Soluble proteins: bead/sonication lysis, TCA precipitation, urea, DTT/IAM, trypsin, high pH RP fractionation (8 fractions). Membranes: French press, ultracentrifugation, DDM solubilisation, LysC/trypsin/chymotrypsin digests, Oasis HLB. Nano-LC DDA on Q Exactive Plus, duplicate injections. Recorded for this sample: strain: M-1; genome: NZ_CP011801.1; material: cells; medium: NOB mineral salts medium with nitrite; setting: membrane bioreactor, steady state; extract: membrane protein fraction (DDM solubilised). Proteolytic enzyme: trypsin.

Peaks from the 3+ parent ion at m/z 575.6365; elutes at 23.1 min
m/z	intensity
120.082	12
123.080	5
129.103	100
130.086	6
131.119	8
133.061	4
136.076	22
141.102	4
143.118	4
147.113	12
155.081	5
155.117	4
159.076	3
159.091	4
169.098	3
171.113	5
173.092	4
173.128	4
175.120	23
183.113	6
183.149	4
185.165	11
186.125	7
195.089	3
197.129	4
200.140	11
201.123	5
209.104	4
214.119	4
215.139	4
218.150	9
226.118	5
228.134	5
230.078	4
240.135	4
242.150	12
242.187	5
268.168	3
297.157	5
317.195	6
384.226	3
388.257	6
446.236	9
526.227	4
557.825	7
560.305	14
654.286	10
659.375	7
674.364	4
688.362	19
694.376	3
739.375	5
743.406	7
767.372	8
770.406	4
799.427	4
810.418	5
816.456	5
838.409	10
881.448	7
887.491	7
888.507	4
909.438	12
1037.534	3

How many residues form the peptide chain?
15 residues.

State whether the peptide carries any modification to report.
Yes, this peptide carries cyclisation to pyroglutamate on the N-terminus.

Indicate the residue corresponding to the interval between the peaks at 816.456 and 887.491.
Between the peaks lies a gap of 71.035, matching alanine (A), for which the residue mass is 71.037.

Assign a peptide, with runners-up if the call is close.
  (pyro)-QEREQLAAKLEEAAR, probability 0.99

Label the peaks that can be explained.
{"y1": 175.12, "y3": 317.20, "internal-QLAA": 384.23, "y4": 446.24, "b4": 526.23, "b5": 654.29, "y6": 688.36, "a6": 739.38, "b6": 767.37, "y7-NH3": 799.43, "y7": 816.46, "b7": 838.41, "a8": 881.45, "y8": 887.49, "b8": 909.44, "b9": 1037.53}

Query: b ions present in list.
b4, b5, b6, b7, b8 and b9.